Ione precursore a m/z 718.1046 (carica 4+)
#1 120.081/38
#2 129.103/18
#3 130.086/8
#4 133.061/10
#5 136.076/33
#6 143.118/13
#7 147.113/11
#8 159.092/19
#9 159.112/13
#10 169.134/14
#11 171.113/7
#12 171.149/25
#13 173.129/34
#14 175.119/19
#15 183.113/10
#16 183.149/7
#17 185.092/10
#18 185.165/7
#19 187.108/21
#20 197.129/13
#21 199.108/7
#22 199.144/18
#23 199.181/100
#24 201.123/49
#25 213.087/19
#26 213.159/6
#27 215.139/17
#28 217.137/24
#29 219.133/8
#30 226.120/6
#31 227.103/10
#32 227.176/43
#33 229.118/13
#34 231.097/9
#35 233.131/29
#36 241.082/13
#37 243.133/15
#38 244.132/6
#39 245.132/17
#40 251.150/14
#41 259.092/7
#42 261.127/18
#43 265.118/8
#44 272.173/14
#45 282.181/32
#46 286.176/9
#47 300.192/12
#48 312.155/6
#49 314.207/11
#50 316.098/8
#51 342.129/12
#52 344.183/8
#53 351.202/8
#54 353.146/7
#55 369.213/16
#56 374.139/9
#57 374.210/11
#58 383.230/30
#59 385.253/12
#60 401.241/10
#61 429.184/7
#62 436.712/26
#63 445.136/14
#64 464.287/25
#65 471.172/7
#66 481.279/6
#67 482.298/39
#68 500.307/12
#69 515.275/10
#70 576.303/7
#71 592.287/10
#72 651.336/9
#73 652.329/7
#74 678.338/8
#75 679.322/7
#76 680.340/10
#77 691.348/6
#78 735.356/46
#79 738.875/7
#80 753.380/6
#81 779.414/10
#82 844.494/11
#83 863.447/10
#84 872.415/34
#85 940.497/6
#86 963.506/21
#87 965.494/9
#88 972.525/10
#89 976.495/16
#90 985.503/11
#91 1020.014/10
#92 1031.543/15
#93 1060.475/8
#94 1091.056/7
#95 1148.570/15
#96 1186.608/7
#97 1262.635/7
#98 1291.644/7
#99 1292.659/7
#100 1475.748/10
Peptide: ILEEGM[Oxidation]AASPEHIDVIYLHGYGWPR
Confidence: very high
Formula: C131H193N33O38S
Monoisotopic mass: 2868.3905 Da
Cleavages seen: 14 of 24
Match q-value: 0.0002
Protein: Peroxisomal bifunctional enzyme (Ehhadh, Q9DBM2)
Residues: 629-653
Species: Mus musculus
Order taken from the database: E3-M6, P10-E11, H12-I13, D14-I16, G22-W23
What each peak is:
175.119	y1
272.173	y2
515.275	y4
678.338	y5
735.356	y6
872.415	y7
436.712	y7 2+
985.503	y8
1148.570	y9
1475.748	y12
863.447	y14 2+
976.495	y16 2+
651.336	y16 3+
1020.014	y17 2+
680.340	y17 3+
1091.056	y19 2+
227.176	b2
199.181	a2
136.076	immonium Y
159.092	immonium W

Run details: The sample was taken from Mus musculus. Conditions of this sample: material: kidney mitochondrial membranes; genotype: wild type; health: healthy; time: age 4-5 weeks. The peptides come from proteins digested with trypsin. Mass spectrometer: Q Exactive HF. Fragmentation method: HCD.